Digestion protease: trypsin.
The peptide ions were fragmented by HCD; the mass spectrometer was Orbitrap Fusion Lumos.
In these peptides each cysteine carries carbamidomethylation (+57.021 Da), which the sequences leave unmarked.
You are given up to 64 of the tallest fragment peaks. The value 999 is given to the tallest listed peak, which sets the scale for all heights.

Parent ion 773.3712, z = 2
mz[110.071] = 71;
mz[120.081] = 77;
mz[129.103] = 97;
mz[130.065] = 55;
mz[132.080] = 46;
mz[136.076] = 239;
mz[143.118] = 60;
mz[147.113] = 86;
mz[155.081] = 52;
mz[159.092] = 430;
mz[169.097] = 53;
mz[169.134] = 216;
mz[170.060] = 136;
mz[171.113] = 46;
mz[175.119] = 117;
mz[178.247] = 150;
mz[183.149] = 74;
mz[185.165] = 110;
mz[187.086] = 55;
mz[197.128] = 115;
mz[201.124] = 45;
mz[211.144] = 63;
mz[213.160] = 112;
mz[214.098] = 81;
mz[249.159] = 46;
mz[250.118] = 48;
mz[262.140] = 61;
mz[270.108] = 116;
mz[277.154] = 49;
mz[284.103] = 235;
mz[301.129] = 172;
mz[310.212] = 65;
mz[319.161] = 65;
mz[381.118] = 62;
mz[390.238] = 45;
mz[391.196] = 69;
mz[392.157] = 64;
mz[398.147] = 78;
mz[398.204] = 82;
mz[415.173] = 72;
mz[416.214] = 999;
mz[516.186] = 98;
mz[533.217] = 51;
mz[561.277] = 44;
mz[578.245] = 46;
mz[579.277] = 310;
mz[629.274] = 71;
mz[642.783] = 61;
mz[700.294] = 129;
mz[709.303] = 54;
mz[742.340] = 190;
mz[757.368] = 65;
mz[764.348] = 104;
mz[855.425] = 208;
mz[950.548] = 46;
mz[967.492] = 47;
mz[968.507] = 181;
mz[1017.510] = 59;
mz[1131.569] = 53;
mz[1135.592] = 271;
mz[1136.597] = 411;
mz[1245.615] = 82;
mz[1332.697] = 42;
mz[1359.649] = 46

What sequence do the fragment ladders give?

The precursor at m/z 773.3712, charge 2+, has a neutral mass of 1544.728 Da.

y-ion series, C-terminus onward, starting at 19.018 (water plus a proton):
y1 147.113: +128.095 = K
y2 262.140: +115.027 = D
y3 319.161: +57.021 = G
y4 416.214: +97.053 = P
y5 579.277: +163.063 = Y
y6 742.340: +163.063 = Y
y7 855.425: +113.085 = L/I
y8 968.507: +113.082 = L/I
y9 1131.569: +163.062 = Y
y10 1245.615: +114.046 = N
y11 1359.649: +114.034 = N
Last y -> MH+ (whole peptide): 186.09 = W

For the b series, read from the N-terminus and start from a proton (1.007):
b2 301.129: +300.122 = a gap consistent with H + Y, or N + W
b3 415.173: +114.044 = N

WNNYLLYYPGDK, calculated mass 1544.730 Da, is the peptide that was matched. Caveat: nothing in these steps tells L from I.

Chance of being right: 99%
Assigned peaks: 416.214 is y4, 159.092 is imm. W, 579.277 is y5, 136.076 is imm. Y, 284.103 is b2-NH3, 855.425 is y7, 742.340 is y6, 968.507 is y8, 301.129 is b2, 270.108 is internal-PGD, 129.103 is y1-H2O, 147.113 is y1, 1245.615 is y10, 398.204 is y4-H2O, 398.147 is b3-NH3, 415.173 is b3, 391.196 is internal-NYL, 319.161 is y3, 392.157 is internal-NNY, 262.140 is y2, 1131.569 is y9, 155.081 is internal-PG, 277.154 is internal-YL, 1359.649 is y11, 249.159 is internal-YL-CO, 390.238 is internal-YLL